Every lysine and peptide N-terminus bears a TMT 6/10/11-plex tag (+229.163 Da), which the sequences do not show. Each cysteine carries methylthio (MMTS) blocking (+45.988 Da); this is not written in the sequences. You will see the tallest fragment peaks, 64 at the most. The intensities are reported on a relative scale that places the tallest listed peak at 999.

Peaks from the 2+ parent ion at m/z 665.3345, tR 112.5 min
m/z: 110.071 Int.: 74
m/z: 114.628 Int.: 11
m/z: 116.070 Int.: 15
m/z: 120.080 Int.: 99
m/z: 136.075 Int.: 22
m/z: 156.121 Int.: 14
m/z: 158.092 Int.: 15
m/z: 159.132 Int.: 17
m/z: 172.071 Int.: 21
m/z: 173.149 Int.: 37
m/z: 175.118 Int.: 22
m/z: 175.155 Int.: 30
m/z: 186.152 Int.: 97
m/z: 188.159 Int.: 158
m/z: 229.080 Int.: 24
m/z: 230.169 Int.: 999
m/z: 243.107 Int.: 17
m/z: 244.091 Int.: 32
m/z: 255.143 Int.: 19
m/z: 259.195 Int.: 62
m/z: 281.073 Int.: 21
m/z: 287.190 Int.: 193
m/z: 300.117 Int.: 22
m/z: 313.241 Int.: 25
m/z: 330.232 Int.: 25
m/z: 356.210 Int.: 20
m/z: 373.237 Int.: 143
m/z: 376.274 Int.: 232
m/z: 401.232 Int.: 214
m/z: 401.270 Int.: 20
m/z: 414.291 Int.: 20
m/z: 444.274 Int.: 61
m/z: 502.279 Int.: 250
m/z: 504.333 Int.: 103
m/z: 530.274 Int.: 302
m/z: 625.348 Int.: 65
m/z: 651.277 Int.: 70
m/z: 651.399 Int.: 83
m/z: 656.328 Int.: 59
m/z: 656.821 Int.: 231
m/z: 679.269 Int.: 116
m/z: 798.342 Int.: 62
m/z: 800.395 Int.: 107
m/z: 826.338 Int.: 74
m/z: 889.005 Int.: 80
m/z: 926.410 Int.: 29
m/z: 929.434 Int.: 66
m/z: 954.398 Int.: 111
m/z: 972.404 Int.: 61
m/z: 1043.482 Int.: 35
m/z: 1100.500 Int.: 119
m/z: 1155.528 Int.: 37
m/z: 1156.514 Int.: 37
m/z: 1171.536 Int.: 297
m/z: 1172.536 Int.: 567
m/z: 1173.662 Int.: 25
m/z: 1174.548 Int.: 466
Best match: GNECFQK (prob. 99%)
Modified residues: only the fixed ones; Calculated monoisotopic mass: 1328.6623 Da; Precursor error: -5.9 ppm; Bonds covered: 6 of 6; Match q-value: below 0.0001
Assigned peaks:
- 120.08: imm. F
- 230.17: intact tag
- 259.20: a1
- 287.19: b1
- 373.24: a2
- 376.27: y1
- 401.23: b2
- 502.28: a3
- 504.33: y2
- 530.27: b3
- 651.28: a4
- 651.40: y3
- 656.33: precursor-H2O^2+
- 656.82: precursor-NH3^2+
- 679.27: b4
- 798.34: a5
- 800.40: y4
- 826.34: b5
- 929.43: y5
- 954.40: b6
- 1043.48: y6

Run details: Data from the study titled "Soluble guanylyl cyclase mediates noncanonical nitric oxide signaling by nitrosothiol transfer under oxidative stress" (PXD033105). The study's record names Mus musculus and Rattus norvegicus. Enzyme: trypsin. Spectra from Q Exactive HF.